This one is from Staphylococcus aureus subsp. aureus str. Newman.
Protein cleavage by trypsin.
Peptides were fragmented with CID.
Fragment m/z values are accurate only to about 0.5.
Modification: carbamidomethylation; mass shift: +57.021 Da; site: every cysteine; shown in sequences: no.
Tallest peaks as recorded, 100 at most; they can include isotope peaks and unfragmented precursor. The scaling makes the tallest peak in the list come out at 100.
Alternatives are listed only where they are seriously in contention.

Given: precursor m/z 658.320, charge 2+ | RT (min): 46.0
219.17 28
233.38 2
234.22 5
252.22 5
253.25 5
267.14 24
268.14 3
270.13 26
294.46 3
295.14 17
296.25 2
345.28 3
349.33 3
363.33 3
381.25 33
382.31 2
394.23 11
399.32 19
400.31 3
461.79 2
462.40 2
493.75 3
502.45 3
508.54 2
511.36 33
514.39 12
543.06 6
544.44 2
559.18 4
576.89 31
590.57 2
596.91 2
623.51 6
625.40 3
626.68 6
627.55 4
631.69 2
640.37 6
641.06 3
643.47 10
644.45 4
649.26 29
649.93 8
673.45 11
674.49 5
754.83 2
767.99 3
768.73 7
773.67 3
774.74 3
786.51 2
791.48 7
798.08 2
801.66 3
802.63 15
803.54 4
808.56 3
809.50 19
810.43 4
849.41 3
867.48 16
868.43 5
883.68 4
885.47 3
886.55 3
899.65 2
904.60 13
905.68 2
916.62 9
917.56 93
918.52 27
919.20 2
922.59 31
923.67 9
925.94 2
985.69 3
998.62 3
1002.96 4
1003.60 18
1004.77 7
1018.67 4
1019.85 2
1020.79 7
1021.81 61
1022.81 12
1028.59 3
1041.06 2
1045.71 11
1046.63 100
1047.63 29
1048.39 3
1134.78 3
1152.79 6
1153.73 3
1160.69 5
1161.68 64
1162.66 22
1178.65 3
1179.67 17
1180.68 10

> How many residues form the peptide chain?
10 amino acid residues.

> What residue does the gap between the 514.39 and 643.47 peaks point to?
The match is glutamate (E): gap 129.08, residue mass 129.04.

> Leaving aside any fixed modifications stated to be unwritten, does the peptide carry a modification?
Yep: a heavy SILAC label on R5 and a heavy SILAC label on K10.

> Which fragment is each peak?
270.13 y2 +DK[Label:13C(6)15N(2)], 399.32 y3 +E, 514.39 y4 +D, 643.47 y5 +E, 809.50 y6 +R[Label:13C(6)15N(4)], 922.59 y7 +I, 1021.81 y8 +V, 511.36 y8^2, 1152.79 y9 +M, 576.89 y9^2, 295.14 b2 +YM, 394.23 b3 +V, 673.45 b5 +IR[Label:13C(6)15N(4)], 802.63 b6 +E, 917.56 b7 +D, 1046.63 b8 +E, 1161.68 b9 +D, 252.22 y2-H2O, 253.25 y2-NH3, 625.40 y5-H2O, 791.48 y6-H2O, 904.60 y7-H2O, 1003.60 y8-H2O, 1134.78 y9-H2O, 899.65 b7-H2O, 1028.59 b8-H2O, 267.14 a2, 649.26 parent-H2O^2, 400.31 y3+i, 644.45 y5+i, 674.49 b5+i, 803.54 b6+i, 810.43 y6+i, 905.68 y7-H2O+i, 918.52 b7+i, 923.67 y7+i, 1004.77 y8-H2O+i, 1022.81 y8+i, 1047.63 b8+i, 1153.73 y9+i, 1162.66 b9+i

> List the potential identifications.
YMVIR[Label:13C(6)15N(4)]EDEDK[Label:13C(6)15N(2)]
Conf.: 99%

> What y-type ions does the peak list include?
y2, y3, y4, y5, y6, y7, y8 and y9.

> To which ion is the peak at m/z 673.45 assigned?
m/z 673.45: b5, the first 5 residues (YMVIR), charge 1+.

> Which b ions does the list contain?
b2, b3, b5, b6, b7, b8 and b9.

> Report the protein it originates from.
Small ribosomal subunit protein bS6 (rpsF, A6QE47), residues 89 to 98.